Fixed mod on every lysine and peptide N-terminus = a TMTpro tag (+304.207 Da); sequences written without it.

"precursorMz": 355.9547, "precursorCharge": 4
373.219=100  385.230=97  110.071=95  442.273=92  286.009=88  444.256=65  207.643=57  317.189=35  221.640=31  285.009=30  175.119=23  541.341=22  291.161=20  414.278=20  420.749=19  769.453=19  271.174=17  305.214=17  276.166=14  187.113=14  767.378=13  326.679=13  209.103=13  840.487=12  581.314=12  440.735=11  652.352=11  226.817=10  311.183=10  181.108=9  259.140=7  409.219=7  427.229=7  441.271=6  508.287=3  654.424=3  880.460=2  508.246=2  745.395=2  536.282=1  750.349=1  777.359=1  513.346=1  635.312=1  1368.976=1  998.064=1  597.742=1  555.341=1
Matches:
1. HVLDAHAPTR (firm, 99%)
Modifications: only the fixed ones
Formula: C56[13C]7H102N18[15N]2O17
Calculated mass: 1419.7907 Da
Matched intensity: 75%
Cleavages seen: 9 of 9
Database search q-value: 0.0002
Protein match: Conserved Two-component response regulator (Bd3451, Q6MHT7)
Location: 114-123
Protein's organism: Bdellovibrio bacteriovorus
Observed mass: 1419.790 Da
Labelled peaks:
373.219=100(y3)  385.230=97(b4^2)  110.071=95(imm H)  442.273=92(b1)  286.009=88(?)  444.256=65(y4)  207.643=57(?)  317.189=35(?)  221.640=31(b1^2)  285.009=30(?)  175.119=23(y1)  541.341=22(b2)  291.161=20(y5^2)  414.278=20(a1)  420.749=19(b5^2)  769.453=19(b4)  271.174=17(b2^2)  305.214=17(intact tag)  276.166=14(y2)  187.113=14(y3^2)  767.378=13(y7)  326.679=13(y6^2)  209.103=13(int(AH))  840.487=12(b5)  581.314=12(y5)  440.735=11(y8^2)  652.352=11(y6)  226.817=10(?)  311.183=10(?)  181.108=9(int(AH-28))  259.140=7(y2-17)  409.219=7(?)  427.229=7(y4-17)  441.271=6(?)  508.287=3(?)  654.424=3(b3)  880.460=2(y8)  508.246=2(?)  745.395=2(?)  536.282=1(?)  750.349=1(y7-17)  777.359=1(?)  513.346=1(a2)  635.312=1(?)  1368.976=1(?)  998.064=1(?)  597.742=1(?)  555.341=1(?)

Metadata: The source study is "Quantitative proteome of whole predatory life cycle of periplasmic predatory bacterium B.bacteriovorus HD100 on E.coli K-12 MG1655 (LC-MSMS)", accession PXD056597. Sampled organism(s): Bdellovibrio bacteriovorus HD100. The sample: strain: HD100 and K-12 MG1655; material: cell pellet; genotype: wild type; medium: Ca/HEPES buffer. Proteolytic enzyme: trypsin. Recorded on Orbitrap Fusion Lumos.